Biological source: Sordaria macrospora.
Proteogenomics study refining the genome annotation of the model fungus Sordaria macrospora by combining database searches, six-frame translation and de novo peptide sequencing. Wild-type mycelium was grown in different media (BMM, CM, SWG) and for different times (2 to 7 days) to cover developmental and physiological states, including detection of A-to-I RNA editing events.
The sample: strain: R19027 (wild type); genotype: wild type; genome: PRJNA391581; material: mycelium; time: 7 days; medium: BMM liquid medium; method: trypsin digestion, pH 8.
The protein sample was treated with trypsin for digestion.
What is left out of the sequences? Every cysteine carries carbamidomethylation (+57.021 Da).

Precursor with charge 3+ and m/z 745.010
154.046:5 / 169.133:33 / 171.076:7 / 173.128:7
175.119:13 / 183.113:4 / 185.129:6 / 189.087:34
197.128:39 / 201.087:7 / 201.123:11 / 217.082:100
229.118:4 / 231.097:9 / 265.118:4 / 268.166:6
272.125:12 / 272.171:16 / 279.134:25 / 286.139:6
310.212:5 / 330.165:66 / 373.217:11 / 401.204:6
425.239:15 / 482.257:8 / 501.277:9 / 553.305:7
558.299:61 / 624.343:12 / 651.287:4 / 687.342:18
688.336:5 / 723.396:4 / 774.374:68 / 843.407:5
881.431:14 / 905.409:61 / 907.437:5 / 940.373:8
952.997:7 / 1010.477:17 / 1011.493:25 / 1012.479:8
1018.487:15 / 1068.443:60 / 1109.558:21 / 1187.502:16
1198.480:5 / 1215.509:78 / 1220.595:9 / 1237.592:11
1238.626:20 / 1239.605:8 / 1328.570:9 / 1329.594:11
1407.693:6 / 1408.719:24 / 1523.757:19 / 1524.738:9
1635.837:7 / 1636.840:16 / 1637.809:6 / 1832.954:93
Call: [+42.0106]-ATPMAHSSDAGFIMSEGGATPR
Confidence: 0.90
Could also be: none
Mods: acetylation on the N-terminus
Molecular formula: C93H145N27O33S2
Calculated mass: 2231.9940 Da
Intensity explained: 35%
Cleavages seen: 12 of 21
Measured neutral mass: 2232.008 Da
Fragment matches: y1 (175.119); y2 (272.171); y3 (373.217); y5 (501.277); y6 (558.299); b6 (651.287); y7 (687.342); y8 (774.374); y9 (905.409); b9 (940.373); y10 (1018.487); b11 (1068.443); b12 (1215.509); b13 (1328.570)